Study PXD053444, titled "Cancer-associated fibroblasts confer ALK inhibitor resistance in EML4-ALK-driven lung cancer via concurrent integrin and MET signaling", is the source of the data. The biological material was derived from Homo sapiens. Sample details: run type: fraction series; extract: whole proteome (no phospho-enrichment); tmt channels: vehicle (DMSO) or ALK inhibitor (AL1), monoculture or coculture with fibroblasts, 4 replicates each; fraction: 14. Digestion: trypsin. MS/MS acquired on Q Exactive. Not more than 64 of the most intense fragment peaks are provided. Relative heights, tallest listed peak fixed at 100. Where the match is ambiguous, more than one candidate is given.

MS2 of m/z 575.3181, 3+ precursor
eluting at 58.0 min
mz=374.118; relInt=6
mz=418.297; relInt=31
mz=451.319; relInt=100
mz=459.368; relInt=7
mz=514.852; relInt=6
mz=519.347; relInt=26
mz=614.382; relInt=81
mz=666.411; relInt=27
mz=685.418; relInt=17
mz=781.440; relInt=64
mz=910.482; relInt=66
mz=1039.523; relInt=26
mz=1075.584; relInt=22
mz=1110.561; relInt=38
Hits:
1) (tmtpro)-LTFDEEAYK(tmtpro), 99%
Modifications: a TMTpro tag on the N-terminus and a TMTpro tag on K9; Mass error: -0.0 ppm; Species: Homo sapiens; Residues whose order the peaks leave open: none
Peak annotations:
ion	m/z
int. DEE	374.118
b(1)+	418.297
y(1)+	451.319
b(2)+	519.347
y(2)+	614.382
b(3)+	666.411
y(3)+	685.418
b(4)+	781.440
b(5)+	910.482
b(6)+	1039.523
b(7)+	1110.561